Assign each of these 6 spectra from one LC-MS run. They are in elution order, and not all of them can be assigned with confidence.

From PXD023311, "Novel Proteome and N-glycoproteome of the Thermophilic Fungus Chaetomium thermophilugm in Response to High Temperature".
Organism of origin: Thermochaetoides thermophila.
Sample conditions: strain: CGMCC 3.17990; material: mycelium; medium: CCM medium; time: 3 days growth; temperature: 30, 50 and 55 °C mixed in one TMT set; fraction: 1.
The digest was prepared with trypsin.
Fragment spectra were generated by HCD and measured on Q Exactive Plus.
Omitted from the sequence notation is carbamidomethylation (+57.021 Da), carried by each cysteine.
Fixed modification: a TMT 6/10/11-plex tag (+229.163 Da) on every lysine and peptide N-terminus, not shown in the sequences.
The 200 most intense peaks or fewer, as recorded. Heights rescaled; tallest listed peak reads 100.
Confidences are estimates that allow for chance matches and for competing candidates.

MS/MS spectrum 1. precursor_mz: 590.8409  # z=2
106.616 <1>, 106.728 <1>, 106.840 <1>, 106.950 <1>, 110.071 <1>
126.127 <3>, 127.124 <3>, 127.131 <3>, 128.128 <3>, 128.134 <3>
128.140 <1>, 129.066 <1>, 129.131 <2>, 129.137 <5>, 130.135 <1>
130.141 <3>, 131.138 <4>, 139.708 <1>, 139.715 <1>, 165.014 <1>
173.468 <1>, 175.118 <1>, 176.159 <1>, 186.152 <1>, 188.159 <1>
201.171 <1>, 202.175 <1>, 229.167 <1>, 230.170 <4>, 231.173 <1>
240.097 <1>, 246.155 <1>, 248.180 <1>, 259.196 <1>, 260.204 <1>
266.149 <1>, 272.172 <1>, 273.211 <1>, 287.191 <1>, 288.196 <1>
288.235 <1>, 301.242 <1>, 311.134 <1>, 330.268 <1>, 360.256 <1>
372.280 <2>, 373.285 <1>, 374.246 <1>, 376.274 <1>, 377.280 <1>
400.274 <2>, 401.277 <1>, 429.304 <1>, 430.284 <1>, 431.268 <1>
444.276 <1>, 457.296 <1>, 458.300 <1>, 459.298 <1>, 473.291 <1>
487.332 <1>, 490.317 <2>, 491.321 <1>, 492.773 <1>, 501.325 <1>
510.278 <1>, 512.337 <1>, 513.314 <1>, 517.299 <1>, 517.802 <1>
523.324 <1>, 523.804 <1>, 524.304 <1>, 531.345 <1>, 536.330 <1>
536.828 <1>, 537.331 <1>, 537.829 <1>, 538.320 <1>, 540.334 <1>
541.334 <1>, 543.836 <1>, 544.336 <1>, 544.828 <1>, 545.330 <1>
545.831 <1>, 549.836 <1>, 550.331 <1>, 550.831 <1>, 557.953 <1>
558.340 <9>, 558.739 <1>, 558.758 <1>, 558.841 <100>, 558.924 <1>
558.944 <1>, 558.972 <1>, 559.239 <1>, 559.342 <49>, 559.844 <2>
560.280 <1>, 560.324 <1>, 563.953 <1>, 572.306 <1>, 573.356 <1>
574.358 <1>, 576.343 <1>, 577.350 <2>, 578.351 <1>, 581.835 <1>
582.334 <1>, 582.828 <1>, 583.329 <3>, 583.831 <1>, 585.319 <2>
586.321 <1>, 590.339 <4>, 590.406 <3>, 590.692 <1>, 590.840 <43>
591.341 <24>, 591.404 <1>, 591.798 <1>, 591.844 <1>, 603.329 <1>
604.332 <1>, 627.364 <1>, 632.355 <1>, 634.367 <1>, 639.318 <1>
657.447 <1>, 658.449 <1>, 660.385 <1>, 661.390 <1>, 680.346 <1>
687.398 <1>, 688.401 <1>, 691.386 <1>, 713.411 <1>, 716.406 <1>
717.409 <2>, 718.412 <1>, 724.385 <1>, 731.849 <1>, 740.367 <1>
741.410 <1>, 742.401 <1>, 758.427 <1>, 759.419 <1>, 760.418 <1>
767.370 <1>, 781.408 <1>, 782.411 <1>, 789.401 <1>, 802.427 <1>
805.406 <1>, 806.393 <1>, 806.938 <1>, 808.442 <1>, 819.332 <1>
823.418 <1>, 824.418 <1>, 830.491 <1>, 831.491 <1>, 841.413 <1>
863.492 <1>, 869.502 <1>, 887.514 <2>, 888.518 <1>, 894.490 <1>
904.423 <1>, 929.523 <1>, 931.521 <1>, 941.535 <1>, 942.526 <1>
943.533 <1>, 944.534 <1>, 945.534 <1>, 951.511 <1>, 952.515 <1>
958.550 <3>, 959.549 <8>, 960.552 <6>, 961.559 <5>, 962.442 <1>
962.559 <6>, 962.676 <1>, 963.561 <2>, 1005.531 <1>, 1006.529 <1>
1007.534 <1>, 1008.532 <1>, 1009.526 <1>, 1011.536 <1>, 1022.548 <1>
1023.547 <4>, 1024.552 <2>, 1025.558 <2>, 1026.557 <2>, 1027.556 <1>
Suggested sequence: GLGM[Oxidation]SNK [90%]
Annotated peaks: 126.127 [tag reporter] | 127.124 [tag reporter] | 127.131 [tag reporter] | 128.128 [tag reporter] | 128.134 [tag reporter] | 128.140 [tag reporter] | 129.131 [tag reporter] | 129.137 [tag reporter] | 130.135 [tag reporter] | 130.141 [tag reporter] | 131.138 [tag reporter] | 230.170 [intact tag] | 231.173 [intact tag M+1] | 259.196 [a1] | 287.191 [b1] | 288.196 [b1 M+1] | 372.280 [a2] | 373.285 [a2 M+1] | 376.274 [y1] | 377.280 [y1 M+1] | 400.274 [b2] | 401.277 [b2 M+1] | 429.304 [a3] | 457.296 [b3] | 458.300 [b3 M+1] | 473.291 [y2-NH3] | 490.317 [y2] | 491.321 [y2 M+1] | 540.334 [b4-CH4SO] | 541.334 [b4-CH4SO M+1] | 558.841 [precursor-CH4SO++] | 559.342 [y3-H2O] | 560.324 [y3-NH3] | 577.350 [y3] | 578.351 [y3 M+1] | 581.835 [precursor-H2O++] | 582.334 [precursor-H2O++ M+1] | 590.840 [precursor++] | 591.341 [precursor++ M+1] | 591.844 [precursor++ M+2] | 604.332 [b4] | 627.364 [b5-CH4SO] | 660.385 [y4-CH4SO] | 661.390 [y4-CH4SO M+1] | 717.409 [y5-CH4SO] | 718.412 [y5-CH4SO M+1] | 724.385 [y4] | 741.410 [b6-CH4SO] | 781.408 [y5] | 782.411 [y5 M+1] | 805.406 [b6] | 830.491 [y6-CH4SO] | 831.491 [y6-CH4SO M+1] | 894.490 [y6]

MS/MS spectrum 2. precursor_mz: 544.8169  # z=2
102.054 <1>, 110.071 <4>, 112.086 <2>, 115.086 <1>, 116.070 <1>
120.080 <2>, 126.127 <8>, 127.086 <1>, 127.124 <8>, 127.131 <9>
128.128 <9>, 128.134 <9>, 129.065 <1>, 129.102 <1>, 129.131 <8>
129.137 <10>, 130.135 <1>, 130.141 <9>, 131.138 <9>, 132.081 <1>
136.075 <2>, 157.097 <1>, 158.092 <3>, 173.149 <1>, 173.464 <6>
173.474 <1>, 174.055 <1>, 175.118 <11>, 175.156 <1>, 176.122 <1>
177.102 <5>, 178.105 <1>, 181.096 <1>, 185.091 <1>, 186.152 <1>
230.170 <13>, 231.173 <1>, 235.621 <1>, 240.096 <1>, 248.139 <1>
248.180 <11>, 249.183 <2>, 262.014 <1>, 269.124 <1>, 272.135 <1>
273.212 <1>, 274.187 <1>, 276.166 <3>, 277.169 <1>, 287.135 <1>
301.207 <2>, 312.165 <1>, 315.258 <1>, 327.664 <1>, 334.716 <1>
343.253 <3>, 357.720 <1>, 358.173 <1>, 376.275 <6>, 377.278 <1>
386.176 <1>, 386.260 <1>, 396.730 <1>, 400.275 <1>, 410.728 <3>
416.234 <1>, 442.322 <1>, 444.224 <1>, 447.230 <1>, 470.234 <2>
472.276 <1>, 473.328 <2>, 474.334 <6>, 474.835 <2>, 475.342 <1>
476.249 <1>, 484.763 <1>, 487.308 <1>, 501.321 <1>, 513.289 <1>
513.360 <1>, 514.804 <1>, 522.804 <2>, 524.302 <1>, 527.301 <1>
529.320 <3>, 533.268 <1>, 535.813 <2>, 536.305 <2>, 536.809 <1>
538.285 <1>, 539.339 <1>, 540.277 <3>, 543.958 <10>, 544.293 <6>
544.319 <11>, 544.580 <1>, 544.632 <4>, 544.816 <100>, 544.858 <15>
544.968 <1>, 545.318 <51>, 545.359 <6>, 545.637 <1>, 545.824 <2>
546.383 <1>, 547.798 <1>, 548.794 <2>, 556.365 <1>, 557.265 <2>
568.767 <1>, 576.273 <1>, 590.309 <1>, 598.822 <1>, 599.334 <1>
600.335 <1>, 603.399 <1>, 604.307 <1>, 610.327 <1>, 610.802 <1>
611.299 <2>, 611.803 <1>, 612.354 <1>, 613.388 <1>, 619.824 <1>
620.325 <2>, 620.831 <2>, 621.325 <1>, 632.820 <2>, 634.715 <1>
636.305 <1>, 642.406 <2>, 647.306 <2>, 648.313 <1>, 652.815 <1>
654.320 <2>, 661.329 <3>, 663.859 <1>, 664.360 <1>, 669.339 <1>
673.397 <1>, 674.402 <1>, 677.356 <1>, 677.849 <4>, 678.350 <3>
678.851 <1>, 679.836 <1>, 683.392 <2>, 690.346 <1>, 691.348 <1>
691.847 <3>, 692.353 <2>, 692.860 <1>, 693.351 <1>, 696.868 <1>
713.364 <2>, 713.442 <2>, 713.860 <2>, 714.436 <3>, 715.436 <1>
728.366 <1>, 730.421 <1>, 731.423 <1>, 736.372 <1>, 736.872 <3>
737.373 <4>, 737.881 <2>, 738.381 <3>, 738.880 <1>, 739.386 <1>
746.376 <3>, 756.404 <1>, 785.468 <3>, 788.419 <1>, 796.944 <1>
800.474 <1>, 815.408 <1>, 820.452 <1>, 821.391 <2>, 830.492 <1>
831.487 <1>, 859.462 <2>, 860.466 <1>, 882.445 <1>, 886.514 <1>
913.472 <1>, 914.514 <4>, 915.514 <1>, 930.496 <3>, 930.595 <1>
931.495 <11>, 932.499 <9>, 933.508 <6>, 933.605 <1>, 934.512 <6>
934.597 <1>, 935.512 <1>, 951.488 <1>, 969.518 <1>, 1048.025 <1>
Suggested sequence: LVNGTAER [90%]
Annotated peaks: 102.054 [immonium E] | 112.086 [immonium R-NH3] | 126.127 [tag reporter] | 127.124 [tag reporter] | 127.131 [tag reporter] | 128.128 [tag reporter] | 128.134 [tag reporter] | 129.131 [tag reporter] | 129.137 [tag reporter] | 130.135 [tag reporter] | 130.141 [tag reporter] | 131.138 [tag reporter] | 158.092 [y1-NH3] | 175.118 [y1] | 176.122 [y1 M+1] | 230.170 [intact tag] | 231.173 [intact tag M+1] | 287.135 [y2-NH3] | 315.258 [a1] | 343.253 [b1] | 358.173 [y3-NH3] | 442.322 [b2] | 476.249 [y4] | 533.268 [y5] | 535.813 [precursor-H2O++] | 536.305 [precursor-NH3++] | 536.809 [precursor-NH3++ M+1] | 539.339 [b3-NH3] | 544.816 [precursor++] | 545.318 [precursor++ M+1] | 545.824 [precursor++ M+2] | 556.365 [b3] | 613.388 [b4] | 647.306 [y6] | 648.313 [y6 M+1] | 714.436 [b5] | 715.436 [b5 M+1] | 728.366 [y7-H2O] | 746.376 [y7] | 785.468 [b6] | 886.514 [a7] | 914.514 [b7] | 915.514 [b7 M+1]

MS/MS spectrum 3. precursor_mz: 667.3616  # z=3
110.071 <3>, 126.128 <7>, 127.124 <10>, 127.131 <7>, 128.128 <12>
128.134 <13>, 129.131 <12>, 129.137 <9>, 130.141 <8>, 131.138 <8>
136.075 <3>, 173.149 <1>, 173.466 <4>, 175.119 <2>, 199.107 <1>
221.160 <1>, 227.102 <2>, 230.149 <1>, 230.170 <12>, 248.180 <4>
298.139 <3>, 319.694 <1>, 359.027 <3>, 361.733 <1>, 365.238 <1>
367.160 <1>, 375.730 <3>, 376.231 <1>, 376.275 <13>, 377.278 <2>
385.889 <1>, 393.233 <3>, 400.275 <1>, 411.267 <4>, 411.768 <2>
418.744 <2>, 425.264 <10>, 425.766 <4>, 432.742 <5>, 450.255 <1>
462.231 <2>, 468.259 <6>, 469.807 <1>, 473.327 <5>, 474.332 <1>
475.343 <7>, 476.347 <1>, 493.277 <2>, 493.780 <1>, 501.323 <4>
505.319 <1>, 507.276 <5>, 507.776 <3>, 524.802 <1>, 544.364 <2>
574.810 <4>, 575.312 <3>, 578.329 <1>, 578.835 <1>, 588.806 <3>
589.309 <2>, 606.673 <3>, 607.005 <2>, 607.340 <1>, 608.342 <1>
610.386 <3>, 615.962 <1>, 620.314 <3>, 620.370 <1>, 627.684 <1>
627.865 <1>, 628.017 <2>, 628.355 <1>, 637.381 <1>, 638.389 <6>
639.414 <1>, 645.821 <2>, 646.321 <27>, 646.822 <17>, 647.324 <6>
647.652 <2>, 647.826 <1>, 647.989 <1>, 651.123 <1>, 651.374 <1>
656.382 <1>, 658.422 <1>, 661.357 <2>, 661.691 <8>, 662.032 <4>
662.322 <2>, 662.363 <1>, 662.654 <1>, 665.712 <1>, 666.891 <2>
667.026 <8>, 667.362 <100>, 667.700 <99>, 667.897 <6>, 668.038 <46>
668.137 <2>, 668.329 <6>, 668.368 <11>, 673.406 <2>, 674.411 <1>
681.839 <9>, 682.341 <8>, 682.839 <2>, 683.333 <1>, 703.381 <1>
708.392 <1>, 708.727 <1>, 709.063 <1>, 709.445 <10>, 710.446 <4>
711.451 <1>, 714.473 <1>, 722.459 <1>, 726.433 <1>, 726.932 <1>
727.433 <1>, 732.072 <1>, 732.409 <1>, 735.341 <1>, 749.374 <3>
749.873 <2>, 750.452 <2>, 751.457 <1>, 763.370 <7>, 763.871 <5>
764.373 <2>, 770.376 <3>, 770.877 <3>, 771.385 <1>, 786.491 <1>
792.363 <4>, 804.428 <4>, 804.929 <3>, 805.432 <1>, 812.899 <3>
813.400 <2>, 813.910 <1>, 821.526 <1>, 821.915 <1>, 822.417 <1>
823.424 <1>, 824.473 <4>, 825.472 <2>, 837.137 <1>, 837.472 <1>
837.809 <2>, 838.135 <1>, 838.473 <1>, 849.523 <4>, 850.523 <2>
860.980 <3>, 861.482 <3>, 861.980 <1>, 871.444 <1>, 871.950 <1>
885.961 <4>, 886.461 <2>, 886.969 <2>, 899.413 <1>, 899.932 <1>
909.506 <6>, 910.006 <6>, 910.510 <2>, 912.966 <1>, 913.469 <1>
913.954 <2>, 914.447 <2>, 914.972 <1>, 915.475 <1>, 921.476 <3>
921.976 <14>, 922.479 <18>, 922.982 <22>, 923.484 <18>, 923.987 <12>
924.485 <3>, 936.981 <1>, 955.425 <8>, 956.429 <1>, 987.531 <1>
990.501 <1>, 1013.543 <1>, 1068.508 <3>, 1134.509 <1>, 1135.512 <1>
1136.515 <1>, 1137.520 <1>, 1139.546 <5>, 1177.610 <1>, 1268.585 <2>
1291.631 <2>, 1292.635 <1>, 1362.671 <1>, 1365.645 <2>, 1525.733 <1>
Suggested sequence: none found
Several fragments fit a peptide of similar m/z: GLTHPEAIYGDFNSPR/3 at m/z 668.35, with 175.119 [y1] | 400.275 [b2] | 501.323 [b3] | 620.314 [y5] | 735.341 [y6] | 792.363 [y7] | 955.425 [y8] | 1068.508 [y9] | 1139.546 [y10] | 1268.585 [y11] | 1365.645 [y12]

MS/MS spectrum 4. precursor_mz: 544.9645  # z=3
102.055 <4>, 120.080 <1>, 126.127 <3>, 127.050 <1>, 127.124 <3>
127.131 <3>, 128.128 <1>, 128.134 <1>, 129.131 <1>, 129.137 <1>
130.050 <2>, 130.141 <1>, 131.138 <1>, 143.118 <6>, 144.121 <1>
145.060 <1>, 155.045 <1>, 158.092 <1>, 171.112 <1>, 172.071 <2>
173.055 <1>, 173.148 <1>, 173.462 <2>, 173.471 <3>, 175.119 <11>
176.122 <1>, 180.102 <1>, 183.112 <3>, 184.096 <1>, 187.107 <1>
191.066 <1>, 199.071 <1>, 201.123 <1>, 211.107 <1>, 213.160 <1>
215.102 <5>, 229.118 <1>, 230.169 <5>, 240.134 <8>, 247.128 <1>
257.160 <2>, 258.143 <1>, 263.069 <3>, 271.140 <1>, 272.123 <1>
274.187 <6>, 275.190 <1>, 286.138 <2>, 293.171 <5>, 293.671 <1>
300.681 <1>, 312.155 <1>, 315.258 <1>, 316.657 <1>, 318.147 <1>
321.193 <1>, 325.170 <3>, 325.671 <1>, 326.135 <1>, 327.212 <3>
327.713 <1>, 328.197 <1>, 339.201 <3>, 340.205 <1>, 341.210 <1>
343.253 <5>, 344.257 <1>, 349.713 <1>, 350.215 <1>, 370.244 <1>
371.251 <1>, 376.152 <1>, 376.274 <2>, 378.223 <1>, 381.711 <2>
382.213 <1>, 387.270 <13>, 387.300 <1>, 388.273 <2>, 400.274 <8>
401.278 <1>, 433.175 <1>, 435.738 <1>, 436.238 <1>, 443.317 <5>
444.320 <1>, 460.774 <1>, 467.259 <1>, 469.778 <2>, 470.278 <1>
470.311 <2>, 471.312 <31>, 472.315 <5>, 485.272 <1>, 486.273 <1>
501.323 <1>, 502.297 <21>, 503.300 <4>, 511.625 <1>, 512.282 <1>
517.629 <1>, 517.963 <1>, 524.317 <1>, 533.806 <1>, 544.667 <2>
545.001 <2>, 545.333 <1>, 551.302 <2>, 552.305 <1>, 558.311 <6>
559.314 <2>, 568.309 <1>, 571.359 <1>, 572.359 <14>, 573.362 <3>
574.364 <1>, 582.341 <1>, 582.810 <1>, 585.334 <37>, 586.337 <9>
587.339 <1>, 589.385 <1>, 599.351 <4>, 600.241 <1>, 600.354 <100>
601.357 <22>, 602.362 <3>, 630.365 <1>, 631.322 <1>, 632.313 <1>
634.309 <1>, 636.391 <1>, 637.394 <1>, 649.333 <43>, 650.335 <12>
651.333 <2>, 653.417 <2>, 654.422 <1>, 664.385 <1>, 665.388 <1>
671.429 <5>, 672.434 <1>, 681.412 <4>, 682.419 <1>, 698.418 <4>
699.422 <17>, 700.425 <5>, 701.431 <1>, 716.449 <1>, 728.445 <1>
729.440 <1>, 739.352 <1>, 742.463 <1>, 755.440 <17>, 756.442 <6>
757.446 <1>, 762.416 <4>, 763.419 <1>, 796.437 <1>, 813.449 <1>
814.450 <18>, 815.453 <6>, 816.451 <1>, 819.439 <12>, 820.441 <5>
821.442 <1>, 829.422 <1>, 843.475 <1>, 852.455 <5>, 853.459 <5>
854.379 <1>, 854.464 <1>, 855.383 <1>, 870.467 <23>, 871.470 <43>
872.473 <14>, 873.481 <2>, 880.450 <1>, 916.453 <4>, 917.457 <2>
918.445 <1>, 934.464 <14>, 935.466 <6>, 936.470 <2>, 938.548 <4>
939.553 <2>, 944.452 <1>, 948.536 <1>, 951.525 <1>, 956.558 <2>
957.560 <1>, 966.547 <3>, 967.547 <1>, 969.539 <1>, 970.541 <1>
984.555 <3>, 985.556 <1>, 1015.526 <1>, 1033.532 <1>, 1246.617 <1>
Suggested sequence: LGAEVDGIM[Oxidation]DLVR [99%]
Annotated peaks: 102.055 [immonium E] | 126.127 [tag reporter] | 127.124 [tag reporter] | 127.131 [tag reporter] | 128.128 [tag reporter] | 128.134 [tag reporter] | 129.131 [tag reporter] | 129.137 [tag reporter] | 130.141 [tag reporter] | 131.138 [tag reporter] | 143.118 [GI-CO internal] | 144.121 [GI-CO internal M+1] | 145.060 [DG-CO internal] | 158.092 [y1-NH3] | 171.112 [GI internal] | 173.055 [DG internal] | 175.119 [y1] | 176.122 [y1 M+1] | 187.107 [VD-CO internal] | 201.123 [EV-CO internal] | 211.107 [EV-H2O internal] | 213.160 [LV internal] | 215.102 [VD internal] | 229.118 [EV internal] | 230.169 [intact tag] | 257.160 [y2-NH3] | 263.069 [M[Oxidation]D internal] | 272.123 [VDG internal] | 274.187 [y2] | 275.190 [y2 M+1] | 286.138 [DGI internal] | 293.171 [y5-CH4SO++] | 293.671 [y5-CH4SO++ M+1] | 315.258 [a1] | 316.657 [y5-NH3++] | 318.147 [GIM[Oxidation] internal] | 325.170 [y5++] | 325.671 [y5++ M+1] | 343.253 [b1] | 344.257 [b1 M+1] | 349.713 [y6-CH4SO++] | 370.244 [y3-NH3] | 376.152 [IM[Oxidation]D internal] | 381.711 [y6++] | 382.213 [y6++ M+1] | 387.270 [y3] | 388.273 [y3 M+1] | 400.274 [b2] | 401.278 [b2 M+1] | 433.175 [DGIM[Oxidation] internal] | 443.317 [a3] | 444.320 [a3 M+1] | 471.312 [b3] | 472.315 [b3 M+1] | 485.272 [y4-NH3] | 486.273 [y4-NH3 M+1] | 502.297 [y4] | 503.300 [y4 M+1] | 572.359 [a4] | 573.362 [a4 M+1] | 574.364 [a4 M+2] | 582.341 [b4-H2O] | 585.334 [y5-CH4SO] | 586.337 [y5-CH4SO M+1] | 587.339 [y5-CH4SO M+2] | 600.354 [b4] | 601.357 [b4 M+1] | 602.362 [b4 M+2] | 631.322 [y5-H2O] | 649.333 [y5] | 650.335 [y5 M+1] | 651.333 [y5 M+2] | 671.429 [a5] | 672.434 [a5 M+1] | 681.412 [b5-H2O] | 682.419 [b5-H2O M+1] | 698.418 [y6-CH4SO] | 699.422 [b5] | 700.425 [b5 M+1] | 701.431 [b5 M+2] | 755.440 [y7-CH4SO] | 756.442 [y7-CH4SO M+1] | 757.446 [y7-CH4SO M+2] | 762.416 [y6] | 763.419 [y6 M+1] | 796.437 [b6-H2O] | 814.450 [b6] | 815.453 [b6 M+1] | 816.451 [b6 M+2] | 819.439 [y7] | 820.441 [y7 M+1] | 821.442 [y7 M+2] | 843.475 [a7] | 853.459 [b7-H2O] | 854.464 [b7-H2O M+1] | 870.467 [y8-CH4SO] | 871.470 [b7] | 872.473 [b7 M+1] | 873.481 [b7 M+2] | 916.453 [y8-H2O] | 917.457 [y8-H2O M+1] | 934.464 [y8] | 935.466 [y8 M+1] | 936.470 [y8 M+2] | 956.558 [a8] | 957.560 [a8 M+1] | 966.547 [b8-H2O] | 967.547 [b8-H2O M+1] | 969.539 [y9-CH4SO] | 970.541 [y9-CH4SO M+1] | 984.555 [b8] | 985.556 [b8 M+1] | 1015.526 [y9-H2O] | 1033.532 [y9] | 1246.617 [b10]

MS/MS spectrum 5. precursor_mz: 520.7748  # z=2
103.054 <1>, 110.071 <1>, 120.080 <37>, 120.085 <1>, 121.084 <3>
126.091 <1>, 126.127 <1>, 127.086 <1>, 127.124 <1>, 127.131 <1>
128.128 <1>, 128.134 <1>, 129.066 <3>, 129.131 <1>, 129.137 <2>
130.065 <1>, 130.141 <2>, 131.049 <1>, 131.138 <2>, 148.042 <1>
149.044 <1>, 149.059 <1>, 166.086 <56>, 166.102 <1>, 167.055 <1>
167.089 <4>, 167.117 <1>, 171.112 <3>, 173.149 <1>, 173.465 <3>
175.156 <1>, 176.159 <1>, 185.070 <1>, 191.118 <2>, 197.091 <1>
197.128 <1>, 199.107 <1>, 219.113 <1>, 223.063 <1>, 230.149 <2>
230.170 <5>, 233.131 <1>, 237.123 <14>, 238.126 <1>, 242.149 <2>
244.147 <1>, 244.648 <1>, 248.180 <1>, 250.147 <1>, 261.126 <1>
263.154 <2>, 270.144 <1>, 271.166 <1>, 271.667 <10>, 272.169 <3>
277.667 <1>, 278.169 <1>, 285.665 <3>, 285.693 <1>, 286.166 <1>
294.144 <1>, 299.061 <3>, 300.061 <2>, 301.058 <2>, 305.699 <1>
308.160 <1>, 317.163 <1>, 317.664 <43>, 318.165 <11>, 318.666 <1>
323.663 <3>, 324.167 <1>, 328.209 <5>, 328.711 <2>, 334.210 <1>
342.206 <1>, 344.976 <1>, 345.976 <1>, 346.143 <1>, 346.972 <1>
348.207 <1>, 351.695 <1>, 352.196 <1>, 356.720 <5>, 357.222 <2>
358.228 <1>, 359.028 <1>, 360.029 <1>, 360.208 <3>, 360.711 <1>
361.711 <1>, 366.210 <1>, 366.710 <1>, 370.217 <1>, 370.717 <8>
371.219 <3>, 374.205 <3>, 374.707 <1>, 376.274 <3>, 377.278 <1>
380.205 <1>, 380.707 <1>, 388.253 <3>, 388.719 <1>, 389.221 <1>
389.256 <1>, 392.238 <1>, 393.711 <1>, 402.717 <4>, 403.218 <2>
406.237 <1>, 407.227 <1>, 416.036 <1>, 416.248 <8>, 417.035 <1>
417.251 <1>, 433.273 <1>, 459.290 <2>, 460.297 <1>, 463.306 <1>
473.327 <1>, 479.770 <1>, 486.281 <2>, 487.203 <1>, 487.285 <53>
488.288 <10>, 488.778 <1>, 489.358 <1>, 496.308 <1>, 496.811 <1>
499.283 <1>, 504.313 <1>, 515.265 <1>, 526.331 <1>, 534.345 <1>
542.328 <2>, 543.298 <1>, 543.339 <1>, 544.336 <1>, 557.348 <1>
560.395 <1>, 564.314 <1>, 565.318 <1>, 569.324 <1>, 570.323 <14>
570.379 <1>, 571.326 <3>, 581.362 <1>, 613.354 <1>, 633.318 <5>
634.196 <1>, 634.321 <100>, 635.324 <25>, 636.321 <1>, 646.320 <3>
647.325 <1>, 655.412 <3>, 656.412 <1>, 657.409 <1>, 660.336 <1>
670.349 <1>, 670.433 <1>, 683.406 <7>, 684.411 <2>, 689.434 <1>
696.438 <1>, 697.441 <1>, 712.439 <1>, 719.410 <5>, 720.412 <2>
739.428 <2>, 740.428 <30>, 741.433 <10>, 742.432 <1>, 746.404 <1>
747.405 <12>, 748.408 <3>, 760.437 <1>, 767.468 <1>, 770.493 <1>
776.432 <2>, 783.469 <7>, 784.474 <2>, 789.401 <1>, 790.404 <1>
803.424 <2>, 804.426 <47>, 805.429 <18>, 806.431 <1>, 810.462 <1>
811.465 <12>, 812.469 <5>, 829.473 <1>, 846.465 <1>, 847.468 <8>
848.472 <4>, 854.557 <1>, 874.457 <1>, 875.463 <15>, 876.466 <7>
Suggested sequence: unknown

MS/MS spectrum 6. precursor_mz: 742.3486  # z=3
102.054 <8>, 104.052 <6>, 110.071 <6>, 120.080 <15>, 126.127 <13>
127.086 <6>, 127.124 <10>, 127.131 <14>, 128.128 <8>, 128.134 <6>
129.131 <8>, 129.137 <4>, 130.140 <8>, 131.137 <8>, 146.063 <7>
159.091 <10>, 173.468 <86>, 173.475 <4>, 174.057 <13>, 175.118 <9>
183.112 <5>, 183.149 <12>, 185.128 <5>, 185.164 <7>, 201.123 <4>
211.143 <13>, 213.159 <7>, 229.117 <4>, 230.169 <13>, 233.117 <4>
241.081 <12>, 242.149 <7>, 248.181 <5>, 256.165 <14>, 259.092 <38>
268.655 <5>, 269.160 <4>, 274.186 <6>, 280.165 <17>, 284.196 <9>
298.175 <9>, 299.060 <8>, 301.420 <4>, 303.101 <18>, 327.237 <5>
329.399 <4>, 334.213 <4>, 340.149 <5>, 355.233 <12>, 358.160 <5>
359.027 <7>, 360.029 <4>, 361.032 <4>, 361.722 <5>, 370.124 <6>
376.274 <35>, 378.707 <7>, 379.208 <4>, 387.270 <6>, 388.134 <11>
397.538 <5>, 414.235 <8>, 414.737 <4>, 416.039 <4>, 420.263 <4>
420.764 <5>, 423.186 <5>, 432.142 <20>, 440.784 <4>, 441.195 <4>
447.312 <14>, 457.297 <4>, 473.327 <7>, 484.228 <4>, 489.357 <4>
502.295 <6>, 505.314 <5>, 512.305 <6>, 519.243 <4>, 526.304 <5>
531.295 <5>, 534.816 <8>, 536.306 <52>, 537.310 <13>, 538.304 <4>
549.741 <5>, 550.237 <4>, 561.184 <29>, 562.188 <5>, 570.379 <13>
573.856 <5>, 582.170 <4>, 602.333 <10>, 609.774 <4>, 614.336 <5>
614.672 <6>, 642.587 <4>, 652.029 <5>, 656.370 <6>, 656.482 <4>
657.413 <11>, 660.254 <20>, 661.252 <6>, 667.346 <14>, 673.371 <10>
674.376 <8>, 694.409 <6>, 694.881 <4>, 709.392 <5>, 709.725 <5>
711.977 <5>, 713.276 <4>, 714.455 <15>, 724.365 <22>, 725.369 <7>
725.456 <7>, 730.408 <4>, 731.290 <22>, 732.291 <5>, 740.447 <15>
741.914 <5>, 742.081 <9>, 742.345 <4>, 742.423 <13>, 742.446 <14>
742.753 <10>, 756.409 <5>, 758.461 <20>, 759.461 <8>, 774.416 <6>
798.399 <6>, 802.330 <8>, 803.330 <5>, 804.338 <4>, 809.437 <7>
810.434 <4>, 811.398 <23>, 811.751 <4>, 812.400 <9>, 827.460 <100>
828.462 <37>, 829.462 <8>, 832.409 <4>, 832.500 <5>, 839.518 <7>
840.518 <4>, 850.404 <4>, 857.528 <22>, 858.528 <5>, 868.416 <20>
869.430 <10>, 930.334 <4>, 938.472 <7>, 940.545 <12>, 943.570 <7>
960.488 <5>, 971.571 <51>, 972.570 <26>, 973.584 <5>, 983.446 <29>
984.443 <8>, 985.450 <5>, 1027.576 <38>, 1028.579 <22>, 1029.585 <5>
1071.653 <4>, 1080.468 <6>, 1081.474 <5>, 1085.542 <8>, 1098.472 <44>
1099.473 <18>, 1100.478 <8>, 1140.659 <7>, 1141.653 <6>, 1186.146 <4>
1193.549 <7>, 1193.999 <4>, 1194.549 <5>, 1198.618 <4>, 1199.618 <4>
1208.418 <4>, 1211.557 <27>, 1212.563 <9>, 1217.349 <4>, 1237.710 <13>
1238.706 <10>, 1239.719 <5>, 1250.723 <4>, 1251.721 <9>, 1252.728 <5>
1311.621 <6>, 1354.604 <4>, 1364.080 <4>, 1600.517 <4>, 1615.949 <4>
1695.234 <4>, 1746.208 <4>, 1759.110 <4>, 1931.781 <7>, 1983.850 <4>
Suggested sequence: unidentified